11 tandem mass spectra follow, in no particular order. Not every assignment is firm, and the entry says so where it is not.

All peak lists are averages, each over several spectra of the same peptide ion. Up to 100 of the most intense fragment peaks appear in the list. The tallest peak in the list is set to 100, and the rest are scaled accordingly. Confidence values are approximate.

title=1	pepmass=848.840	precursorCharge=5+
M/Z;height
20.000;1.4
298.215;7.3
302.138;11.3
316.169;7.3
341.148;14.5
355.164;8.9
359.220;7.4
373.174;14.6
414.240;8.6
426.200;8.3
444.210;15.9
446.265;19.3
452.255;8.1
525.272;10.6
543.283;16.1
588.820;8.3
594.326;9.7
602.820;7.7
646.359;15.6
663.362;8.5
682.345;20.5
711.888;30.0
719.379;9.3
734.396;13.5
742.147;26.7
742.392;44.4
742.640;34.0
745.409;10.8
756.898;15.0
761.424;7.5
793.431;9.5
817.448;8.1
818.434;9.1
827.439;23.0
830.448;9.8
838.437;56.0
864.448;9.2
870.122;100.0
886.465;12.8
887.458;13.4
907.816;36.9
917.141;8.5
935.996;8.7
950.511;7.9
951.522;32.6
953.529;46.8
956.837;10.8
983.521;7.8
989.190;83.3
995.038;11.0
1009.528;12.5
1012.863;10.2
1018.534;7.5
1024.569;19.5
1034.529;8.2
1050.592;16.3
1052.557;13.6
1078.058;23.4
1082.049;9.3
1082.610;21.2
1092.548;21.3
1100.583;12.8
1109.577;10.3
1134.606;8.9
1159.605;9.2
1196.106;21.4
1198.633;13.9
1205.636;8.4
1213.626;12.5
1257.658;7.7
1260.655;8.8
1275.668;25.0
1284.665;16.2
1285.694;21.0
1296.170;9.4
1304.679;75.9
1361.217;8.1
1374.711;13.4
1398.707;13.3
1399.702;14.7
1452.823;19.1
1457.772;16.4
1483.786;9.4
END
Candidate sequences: {"ATEAAVSKEFGLAPFLPDQIHFVHSQELLSRYPDLDAK": "99%"}
Monoisotopic mass: 4239.1641 Da
Marked peaks:
- 302.138: b3
- 316.169: int. APF
- 341.148: int. PDQ
- 355.164: b4-H2O
- 373.174: b4
- 426.200: b5-H2O
- 444.210: b5
- 446.265: y4
- 525.272: b6-H2O
- 543.283: b6
- 602.820: b12²⁺
- 870.122: y22³⁺
- 886.465: y15²⁺
- 887.458: b9
- 907.816: y23³⁺
- 935.996: y16²⁺
- 956.837: y24³⁺
- 989.190: y25³⁺
- 1009.528: y17²⁺
- 1012.863: y26³⁺
- 1034.529: b10
- 1078.058: y18²⁺
- 1134.606: y19²⁺
- 1159.605: y10-H2O
- 1198.633: y20²⁺
- 1257.658: b13-H2O
- 1275.668: b13
- 1296.170: y22-NH3²⁺
- 1304.679: y22²⁺
- 1361.217: y23²⁺

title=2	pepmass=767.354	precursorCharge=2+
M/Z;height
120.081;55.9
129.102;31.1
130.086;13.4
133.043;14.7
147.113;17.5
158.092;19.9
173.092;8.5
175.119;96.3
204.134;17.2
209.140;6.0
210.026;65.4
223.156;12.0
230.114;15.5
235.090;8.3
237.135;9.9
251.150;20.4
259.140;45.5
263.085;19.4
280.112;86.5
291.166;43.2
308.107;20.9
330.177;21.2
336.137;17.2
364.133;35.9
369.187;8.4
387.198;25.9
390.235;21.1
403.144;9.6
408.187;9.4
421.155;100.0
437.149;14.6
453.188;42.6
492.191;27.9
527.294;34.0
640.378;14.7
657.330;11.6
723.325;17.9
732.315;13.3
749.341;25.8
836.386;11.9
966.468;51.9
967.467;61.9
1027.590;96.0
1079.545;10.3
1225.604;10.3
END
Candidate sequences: {"C(cam)FEN(deam)DNIIHVSGK": "65%", "C(cam)FENDN(deam)IIHVSGK": "30%"}
Protein match: Ribosome-binding ATPase YchF (ychF, P0ABU2)
Marked peaks (top candidate):
- 120.081: immonium F
- 129.102: y1-H2O
- 130.086: y1-NH3
- 133.043: a1
- 147.113: y1
- 204.134: y2
- 280.112: a2
- 291.166: y3
- 308.107: b2
- 390.235: y4
- 437.149: b3
- 527.294: y5
- 640.378: y6
- 1079.545: y10-H2O

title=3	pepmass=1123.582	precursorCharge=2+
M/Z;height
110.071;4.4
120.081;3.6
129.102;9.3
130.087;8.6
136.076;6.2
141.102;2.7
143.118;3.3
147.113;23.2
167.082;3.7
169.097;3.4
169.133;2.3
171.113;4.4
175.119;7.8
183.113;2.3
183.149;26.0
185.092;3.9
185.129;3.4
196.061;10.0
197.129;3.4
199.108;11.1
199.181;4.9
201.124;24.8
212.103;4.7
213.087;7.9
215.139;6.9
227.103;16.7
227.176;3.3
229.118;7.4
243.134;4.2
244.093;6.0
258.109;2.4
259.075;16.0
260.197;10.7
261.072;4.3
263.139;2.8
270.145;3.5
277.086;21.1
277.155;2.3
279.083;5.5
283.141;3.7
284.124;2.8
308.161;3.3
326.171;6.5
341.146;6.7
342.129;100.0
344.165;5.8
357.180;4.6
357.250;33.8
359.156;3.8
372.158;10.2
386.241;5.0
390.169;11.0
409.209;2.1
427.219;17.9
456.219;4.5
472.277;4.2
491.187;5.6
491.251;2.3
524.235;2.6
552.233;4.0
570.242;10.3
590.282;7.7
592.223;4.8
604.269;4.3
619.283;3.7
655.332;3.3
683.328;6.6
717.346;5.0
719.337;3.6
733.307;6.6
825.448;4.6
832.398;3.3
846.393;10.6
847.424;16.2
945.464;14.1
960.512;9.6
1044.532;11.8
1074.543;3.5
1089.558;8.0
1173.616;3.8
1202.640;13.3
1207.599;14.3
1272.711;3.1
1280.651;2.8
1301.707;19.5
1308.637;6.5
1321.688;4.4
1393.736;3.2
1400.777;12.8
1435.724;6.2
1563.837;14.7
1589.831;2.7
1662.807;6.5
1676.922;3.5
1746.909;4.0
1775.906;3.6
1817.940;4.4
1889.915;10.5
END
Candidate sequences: {"DLPEDIYVVIEIPANADPIK plus a sodium ion in place of a proton (+21.982 Da), site not determined": "99%"}
Protein match: Inorganic pyrophosphatase (ppa, P0A7A9)
Marked peaks:
- 129.102: y1-H2O
- 130.087: y1-NH3
- 136.076: immonium Y
- 147.113: y1
- 201.124: a2
- 229.118: b2
- 260.197: y2
- 283.141: int. PAN
- 284.124: int. ADP
- 308.161: b3-H2O
- 326.171: b3
- 342.129: int. PED
- 357.250: y3
- 372.158: int. ANAD
- 472.277: y4
- 491.251: int. DIYV
- 552.233: b5-H2O
- 570.242: b5
- 655.332: a6
- 683.328: b6
- 717.346: int. PEDIYV
- 825.448: y8
- 846.393: b7
- 945.464: b8
- 1044.532: b9
- 1089.558: y10
- 1202.640: y11
- 1280.651: a11
- 1301.707: y12
- 1308.637: b11
- 1400.777: y13
- 1563.837: y14
- 1676.922: y15
- 1889.915: b17

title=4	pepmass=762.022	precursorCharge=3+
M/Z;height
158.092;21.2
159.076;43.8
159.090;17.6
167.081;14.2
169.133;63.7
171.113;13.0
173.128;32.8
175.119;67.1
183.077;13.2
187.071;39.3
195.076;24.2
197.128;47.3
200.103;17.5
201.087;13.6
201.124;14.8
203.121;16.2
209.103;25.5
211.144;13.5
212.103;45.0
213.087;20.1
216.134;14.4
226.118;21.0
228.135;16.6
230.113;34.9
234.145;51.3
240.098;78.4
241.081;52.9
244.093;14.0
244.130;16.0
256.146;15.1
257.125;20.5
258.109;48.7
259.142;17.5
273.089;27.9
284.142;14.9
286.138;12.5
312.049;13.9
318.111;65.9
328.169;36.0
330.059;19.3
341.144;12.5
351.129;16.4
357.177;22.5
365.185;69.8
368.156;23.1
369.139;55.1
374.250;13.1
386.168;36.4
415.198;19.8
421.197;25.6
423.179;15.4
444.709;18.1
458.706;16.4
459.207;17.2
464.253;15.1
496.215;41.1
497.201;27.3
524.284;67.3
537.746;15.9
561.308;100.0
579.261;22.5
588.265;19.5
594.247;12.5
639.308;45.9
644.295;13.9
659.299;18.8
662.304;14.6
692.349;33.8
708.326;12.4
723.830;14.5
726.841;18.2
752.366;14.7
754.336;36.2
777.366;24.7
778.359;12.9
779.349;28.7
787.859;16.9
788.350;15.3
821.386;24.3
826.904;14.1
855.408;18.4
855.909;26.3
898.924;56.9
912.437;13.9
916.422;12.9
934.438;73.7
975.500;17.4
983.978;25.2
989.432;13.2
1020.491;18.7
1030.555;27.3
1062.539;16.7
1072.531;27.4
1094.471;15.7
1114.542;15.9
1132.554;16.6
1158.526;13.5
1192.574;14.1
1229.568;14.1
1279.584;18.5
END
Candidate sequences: {"DAMVASGVTTTRPQDN(deam)DTFTR": "99%"}
Monoisotopic mass: 2283.0437 Da
Protein match: Cellulose synthase operon protein C (bcsC, P37650)
Marked peaks:
- 158.092: y1-NH3
- 159.076: a2
- 175.119: y1
- 187.071: b2
- 226.118: int. SGV-H2O
- 244.130: int. SGV
- 259.142: y2-NH3
- 318.111: b3
- 341.144: int. PQD
- 524.284: y4
- 639.308: y5
- 726.841: y12²⁺
- 754.336: y6
- 777.366: y13²⁺
- 826.904: y14²⁺
- 855.408: y15²⁺
- 855.909: y15²⁺ M+1
- 898.924: y16²⁺
- 934.438: y17²⁺
- 983.978: y18²⁺
- 1094.471: y9

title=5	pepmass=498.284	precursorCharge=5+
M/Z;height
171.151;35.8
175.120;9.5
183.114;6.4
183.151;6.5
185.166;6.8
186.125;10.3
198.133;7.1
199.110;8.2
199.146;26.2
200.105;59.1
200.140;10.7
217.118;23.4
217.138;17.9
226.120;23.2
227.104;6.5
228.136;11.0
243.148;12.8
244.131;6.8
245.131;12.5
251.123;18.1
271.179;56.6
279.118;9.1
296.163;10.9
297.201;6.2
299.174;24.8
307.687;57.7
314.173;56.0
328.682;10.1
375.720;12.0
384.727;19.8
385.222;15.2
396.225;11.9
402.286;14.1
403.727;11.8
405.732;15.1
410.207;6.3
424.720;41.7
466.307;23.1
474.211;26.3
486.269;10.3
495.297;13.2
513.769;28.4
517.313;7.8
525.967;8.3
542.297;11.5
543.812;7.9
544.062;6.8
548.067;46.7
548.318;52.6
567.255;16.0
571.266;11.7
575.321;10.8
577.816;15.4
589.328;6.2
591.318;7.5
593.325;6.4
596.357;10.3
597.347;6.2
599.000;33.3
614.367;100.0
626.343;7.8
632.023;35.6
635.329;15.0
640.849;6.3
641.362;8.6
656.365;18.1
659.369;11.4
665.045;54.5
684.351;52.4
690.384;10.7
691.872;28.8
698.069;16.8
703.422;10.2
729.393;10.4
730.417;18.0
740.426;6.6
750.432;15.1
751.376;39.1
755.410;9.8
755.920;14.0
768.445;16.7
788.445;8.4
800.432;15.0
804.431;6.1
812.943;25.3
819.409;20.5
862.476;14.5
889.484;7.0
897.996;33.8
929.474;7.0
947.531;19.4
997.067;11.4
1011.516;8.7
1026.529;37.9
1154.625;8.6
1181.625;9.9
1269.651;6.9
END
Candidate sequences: {"AQVPVVVAVNKIDKPEADPDRVK": "99%"}
Monoisotopic mass: 2486.3857 Da
Protein match: Translation initiation factor IF-2 (infB, P0A705)
Marked peaks:
- 171.151: int. VV-CO
- 199.110: int. PE-CO
- 199.146: int. VV
- 200.105: b2
- 200.140: int. QV-CO
- 227.104: int. PE
- 228.136: int. QV
- 243.148: int. NK
- 244.131: int. DK
- 271.179: a3
- 299.174: b3
- 307.687: y5²⁺
- 396.225: b4
- 402.286: y3
- 466.307: int. PVVVA
- 495.297: b5
- 513.769: y9²⁺
- 517.313: y4
- 542.297: y14³⁺
- 575.321: y15³⁺
- 577.816: y10²⁺
- 596.357: y5-H2O
- 599.000: y16³⁺
- 614.367: y5
- 632.023: y17³⁺
- 635.329: y11²⁺
- 665.045: y18³⁺
- 691.872: y12²⁺
- 698.069: y19³⁺
- 729.393: y6
- 730.417: y20³⁺
- 755.920: y13²⁺
- 800.432: y7
- 804.431: y14-NH3²⁺
- 812.943: y14²⁺
- 862.476: y15²⁺
- 889.484: y16-NH3²⁺
- 897.996: y16²⁺
- 929.474: y8
- 947.531: y17²⁺
- 997.067: y18²⁺
- 1026.529: y9
- 1154.625: y10
- 1269.651: y11

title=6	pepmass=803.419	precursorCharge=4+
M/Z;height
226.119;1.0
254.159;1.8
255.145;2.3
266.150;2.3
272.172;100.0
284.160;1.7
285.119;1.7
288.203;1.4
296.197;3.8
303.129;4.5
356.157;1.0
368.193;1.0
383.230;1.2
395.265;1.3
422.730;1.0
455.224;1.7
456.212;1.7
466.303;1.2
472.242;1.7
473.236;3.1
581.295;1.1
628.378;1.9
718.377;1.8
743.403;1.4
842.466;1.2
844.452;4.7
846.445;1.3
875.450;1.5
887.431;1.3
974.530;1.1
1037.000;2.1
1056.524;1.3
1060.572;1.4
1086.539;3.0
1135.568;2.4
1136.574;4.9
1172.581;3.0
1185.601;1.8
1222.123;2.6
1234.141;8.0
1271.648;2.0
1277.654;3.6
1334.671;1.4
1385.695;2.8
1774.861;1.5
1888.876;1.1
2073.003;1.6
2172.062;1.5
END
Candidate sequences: {"AVTNSPVVVALDYHNRDDALAFVDKIDPR": "90%"}
Monoisotopic mass: 3209.6469 Da
Protein match: Orotidine 5'-phosphate decarboxylase (pyrF, P08244)
Marked peaks:
- 254.159: y2-H2O
- 255.145: y2-NH3
- 266.150: int. SPV-H2O
- 272.172: y2
- 284.160: int. SPV
- 285.119: int. TNS-H2O
- 296.197: int. PVV
- 303.129: int. TNS
- 368.193: b4-H2O
- 383.230: int. SPVV
- 395.265: int. PVVV
- 455.224: b5-H2O
- 456.212: b5-NH3
- 466.303: int. PVVVA
- 472.242: int. DKID
- 473.236: b5
- 628.378: y5
- 743.403: y6
- 842.466: y7
- 1060.572: y9
- 1172.581: y20²⁺
- 1222.123: y21²⁺
- 1271.648: y22²⁺

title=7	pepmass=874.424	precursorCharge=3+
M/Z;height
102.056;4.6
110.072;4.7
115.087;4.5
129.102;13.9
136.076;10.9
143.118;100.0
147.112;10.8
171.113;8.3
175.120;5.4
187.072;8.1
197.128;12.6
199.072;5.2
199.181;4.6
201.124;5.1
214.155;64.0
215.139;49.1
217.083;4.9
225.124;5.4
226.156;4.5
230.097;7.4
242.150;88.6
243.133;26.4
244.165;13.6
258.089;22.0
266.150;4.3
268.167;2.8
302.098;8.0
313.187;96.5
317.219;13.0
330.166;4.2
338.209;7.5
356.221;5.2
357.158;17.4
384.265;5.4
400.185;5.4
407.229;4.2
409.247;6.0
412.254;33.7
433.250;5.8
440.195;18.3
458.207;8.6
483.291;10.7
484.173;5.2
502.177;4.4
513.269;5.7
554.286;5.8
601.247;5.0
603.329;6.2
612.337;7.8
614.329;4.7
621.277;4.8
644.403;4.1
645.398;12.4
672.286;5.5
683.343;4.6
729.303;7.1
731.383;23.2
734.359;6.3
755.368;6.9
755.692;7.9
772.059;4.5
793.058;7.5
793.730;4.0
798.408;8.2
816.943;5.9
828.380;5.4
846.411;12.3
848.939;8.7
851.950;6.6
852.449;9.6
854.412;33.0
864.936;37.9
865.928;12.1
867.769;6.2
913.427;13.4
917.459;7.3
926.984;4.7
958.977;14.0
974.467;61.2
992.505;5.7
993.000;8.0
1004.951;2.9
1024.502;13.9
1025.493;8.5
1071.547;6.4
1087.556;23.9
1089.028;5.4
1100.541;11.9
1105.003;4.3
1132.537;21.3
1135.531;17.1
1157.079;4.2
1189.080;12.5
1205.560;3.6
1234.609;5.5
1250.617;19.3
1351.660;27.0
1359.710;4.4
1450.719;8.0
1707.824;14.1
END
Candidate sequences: {"DILSEM(ox)GYTHVENAGGLKDIAM(ox)PK": "90%"}
Monoisotopic mass: 2620.2513 Da
Marked peaks:
- 102.056: immonium E
- 110.072: immonium H
- 129.102: y1-H2O
- 136.076: immonium Y
- 147.112: y1
- 201.124: a2
- 226.156: y2-H2O
- 244.165: y2
- 798.408: y15²⁺
- 816.943: y16-CH4SO²⁺
- 848.939: y16²⁺
- 926.984: y18-CH4SO²⁺
- 958.977: y18²⁺

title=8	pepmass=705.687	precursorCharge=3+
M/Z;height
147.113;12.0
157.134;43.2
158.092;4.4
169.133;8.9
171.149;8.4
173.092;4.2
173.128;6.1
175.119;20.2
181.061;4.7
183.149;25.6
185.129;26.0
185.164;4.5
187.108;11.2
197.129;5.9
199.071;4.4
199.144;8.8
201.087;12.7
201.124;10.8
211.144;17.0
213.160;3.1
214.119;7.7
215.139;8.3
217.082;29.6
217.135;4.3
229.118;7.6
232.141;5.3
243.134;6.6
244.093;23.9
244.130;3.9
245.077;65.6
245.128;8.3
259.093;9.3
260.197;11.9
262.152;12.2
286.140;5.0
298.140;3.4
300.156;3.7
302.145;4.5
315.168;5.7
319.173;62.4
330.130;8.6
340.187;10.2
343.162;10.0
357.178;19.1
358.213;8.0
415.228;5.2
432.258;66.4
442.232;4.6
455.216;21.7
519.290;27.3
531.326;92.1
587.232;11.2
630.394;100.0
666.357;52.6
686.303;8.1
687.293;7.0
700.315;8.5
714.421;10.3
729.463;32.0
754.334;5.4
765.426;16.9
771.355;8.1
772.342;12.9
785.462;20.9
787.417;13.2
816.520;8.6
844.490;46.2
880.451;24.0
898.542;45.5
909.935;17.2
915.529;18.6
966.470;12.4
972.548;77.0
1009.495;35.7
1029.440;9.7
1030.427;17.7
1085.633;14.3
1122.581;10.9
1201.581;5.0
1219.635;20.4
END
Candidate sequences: {"DEVN(deam)ELAEELGADVVVIGSR": "99%"}
Monoisotopic mass: 2114.0379 Da
Protein match: Universal stress protein UP12 (uspG, P39177)
Marked peaks:
- 157.134: int. LA-CO
- 158.092: y1-NH3
- 171.149: int. VV-CO
- 173.092: int. AE-CO
- 175.119: y1
- 185.129: int. LA
- 185.164: int. VI-CO
- 199.144: int. VV
- 201.087: int. AE
- 201.124: int. EV-CO
- 213.160: int. VI
- 215.139: int. EL-CO
- 217.082: a2
- 229.118: int. EV
- 243.134: int. EL
- 244.093: int. GAD
- 245.077: b2
- 245.128: y2-NH3
- 259.093: int. EE
- 262.152: y2
- 286.140: int. ADV
- 300.156: int. ELG
- 302.145: y3-NH3
- 319.173: y3
- 330.130: int. AEE
- 343.162: int. GADV
- 357.178: int. LGAD
- 415.228: y4-NH3
- 432.258: y4
- 531.326: y5
- 630.394: y6
- 729.463: y7
- 754.334: b7-H2O
- 772.342: b7
- 844.490: y8
- 915.529: y9
- 972.548: y10
- 1030.427: b9
- 1085.633: y11

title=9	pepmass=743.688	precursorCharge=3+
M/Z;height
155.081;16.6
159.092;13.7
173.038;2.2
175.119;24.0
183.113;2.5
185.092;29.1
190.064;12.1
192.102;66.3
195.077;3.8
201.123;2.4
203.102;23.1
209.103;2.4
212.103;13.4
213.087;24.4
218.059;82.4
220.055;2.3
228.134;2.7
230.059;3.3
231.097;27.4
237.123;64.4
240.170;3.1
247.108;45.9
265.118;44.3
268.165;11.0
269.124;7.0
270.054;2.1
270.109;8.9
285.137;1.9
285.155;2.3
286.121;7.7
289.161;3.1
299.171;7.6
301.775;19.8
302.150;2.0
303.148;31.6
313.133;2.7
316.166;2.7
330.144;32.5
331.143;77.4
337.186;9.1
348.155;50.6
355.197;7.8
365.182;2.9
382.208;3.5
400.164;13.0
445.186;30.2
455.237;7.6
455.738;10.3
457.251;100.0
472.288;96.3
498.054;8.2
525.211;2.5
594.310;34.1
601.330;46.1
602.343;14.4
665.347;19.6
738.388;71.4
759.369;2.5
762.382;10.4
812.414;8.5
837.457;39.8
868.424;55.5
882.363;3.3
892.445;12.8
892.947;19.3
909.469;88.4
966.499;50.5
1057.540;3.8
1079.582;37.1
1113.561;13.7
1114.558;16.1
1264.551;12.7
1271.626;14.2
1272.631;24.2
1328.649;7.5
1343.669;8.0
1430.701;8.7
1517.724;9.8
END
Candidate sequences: {"C(cam)GIN(deam)PGLSSAGTGFPFAHPANR": "99%"}
Monoisotopic mass: 2228.0433 Da
Protein match: G/U mismatch-specific DNA glycosylase (mug, P0A9H1)
Marked peaks:
- 175.119: y1
- 190.064: a2
- 218.059: b2
- 268.165: int. PGL
- 270.109: int. N(deam)PG
- 289.161: y2
- 302.150: int. GFP
- 303.148: a3
- 313.133: b3-H2O
- 316.166: int. PFA
- 331.143: b3
- 355.197: int. PGLS
- 455.237: y8²⁺
- 457.251: y4
- 525.211: b5-H2O
- 594.310: y5
- 665.347: y6
- 812.414: y7
- 892.445: y18²⁺
- 892.947: y18²⁺ M+1
- 909.469: y8
- 1113.561: y10
- 1114.558: y10 M+1
- 1271.626: y12

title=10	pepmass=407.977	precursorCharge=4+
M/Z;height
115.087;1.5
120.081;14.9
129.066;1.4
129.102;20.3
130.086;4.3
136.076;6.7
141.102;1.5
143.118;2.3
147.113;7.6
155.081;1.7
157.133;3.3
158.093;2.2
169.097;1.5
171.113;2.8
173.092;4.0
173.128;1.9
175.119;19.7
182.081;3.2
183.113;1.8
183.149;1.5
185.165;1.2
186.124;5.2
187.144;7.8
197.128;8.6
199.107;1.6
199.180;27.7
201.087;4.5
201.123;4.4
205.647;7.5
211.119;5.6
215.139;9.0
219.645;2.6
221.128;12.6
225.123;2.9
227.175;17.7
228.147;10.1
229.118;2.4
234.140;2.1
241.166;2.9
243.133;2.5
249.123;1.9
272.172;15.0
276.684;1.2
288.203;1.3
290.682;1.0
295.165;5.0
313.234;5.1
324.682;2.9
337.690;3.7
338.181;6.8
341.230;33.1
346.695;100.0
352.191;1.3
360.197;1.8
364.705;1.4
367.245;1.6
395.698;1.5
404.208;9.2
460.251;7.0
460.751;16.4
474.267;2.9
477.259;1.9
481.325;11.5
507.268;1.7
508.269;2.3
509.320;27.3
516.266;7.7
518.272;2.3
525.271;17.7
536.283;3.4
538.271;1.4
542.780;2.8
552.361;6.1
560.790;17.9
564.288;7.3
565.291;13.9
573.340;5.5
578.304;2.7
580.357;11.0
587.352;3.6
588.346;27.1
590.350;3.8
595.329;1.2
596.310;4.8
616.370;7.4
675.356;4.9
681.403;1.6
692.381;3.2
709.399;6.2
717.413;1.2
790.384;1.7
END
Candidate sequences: {"ARLPAAEIDPTYRR": "99%"}
Monoisotopic mass: 1627.8794 Da
Protein match: Glycerol-3-phosphate transporter (glpT, P08194)
Marked peaks:
- 136.076: immonium Y
- 141.102: int. PA-CO
- 158.093: y1-NH3
- 169.097: int. PA
- 171.113: int. PT-CO
- 173.092: int. AE-CO
- 175.119: y1
- 199.107: int. PT
- 201.087: int. AE
- 201.123: int. ID-CO
- 211.119: b2-NH3
- 215.139: int. EI-CO
- 219.645: b4²⁺
- 225.123: int. EI-H2O
- 228.147: b2
- 229.118: int. ID
- 243.133: int. EI
- 290.682: b6²⁺
- 313.234: a3
- 337.690: y5-H2O²⁺
- 338.181: y5-NH3²⁺
- 341.230: b3
- 346.695: y5²⁺
- 367.245: int. RLP
- 395.698: y6-NH3²⁺
- 404.208: y6²⁺
- 460.251: b9-H2O²⁺
- 460.751: y7²⁺
- 477.259: y3-NH3
- 481.325: a5
- 509.320: b5
- 516.266: y8-H2O²⁺
- 518.272: int. PTYR
- 525.271: y8²⁺
- 552.361: a6
- 560.790: y9²⁺
- 578.304: y4-NH3
- 580.357: b6
- 595.329: y4
- 596.310: y10²⁺
- 675.356: y5-NH3
- 681.403: a7
- 692.381: y5
- 709.399: b7
- 790.384: y6-NH3

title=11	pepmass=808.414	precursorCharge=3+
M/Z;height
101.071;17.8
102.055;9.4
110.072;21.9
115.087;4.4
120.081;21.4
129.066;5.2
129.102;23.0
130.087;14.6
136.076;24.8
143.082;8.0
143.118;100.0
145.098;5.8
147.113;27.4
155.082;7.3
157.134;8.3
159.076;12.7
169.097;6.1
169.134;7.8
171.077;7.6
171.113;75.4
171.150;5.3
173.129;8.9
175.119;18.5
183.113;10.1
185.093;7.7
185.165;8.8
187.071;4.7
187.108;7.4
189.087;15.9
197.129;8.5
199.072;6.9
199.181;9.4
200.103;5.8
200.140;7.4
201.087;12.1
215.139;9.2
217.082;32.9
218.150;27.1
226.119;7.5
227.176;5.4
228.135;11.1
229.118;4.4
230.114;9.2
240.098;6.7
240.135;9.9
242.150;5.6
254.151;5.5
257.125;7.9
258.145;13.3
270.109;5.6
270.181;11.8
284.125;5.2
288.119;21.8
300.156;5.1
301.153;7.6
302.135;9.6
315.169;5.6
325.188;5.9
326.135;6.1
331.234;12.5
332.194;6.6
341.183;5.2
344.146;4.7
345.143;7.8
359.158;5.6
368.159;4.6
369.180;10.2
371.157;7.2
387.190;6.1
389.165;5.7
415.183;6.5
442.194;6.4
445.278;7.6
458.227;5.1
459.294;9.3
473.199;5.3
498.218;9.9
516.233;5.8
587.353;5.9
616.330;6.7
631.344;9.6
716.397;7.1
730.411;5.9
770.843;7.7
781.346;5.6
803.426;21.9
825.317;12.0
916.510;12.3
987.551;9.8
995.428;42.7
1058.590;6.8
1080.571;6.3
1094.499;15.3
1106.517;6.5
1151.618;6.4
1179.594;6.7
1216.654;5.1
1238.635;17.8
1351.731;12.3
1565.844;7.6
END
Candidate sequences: {"AVSEATAEVDVISAAALSEQQLAK and a sodium ion in place of a proton (+21.982 Da), position not fixed by the fragments": "99%"}
Protein match: ATP synthase subunit delta (atpH, P0ABA4)
Marked peaks:
- 101.071: immonium Q
- 102.055: immonium E
- 129.102: y1-H2O
- 130.087: y1-NH3
- 143.118: a2
- 147.113: y1
- 171.113: b2
- 200.140: y2-H2O
- 218.150: y2
- 230.114: int. SAA
- 240.135: b3-H2O
- 258.145: b3
- 270.109: int. SEA-H2O
- 284.125: int. EAT-H2O
- 288.119: int. SEA
- 301.153: int. SAAA
- 302.135: int. EAT
- 331.234: y3
- 345.143: int. SEQ
- 369.180: b4-H2O
- 387.190: b4
- 389.165: int. SEAT
- 458.227: b5
- 459.294: y4
- 473.199: int. SEQQ
- 587.353: y5
- 716.397: y6
- 781.346: b8
- 803.426: y7
- 916.510: y8
- 987.551: y9
- 995.428: b10
- 1058.590: y10
- 1094.499: b11
- 1216.654: y12

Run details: Sample source (organism): Escherichia coli. Ions fragmented via HCD.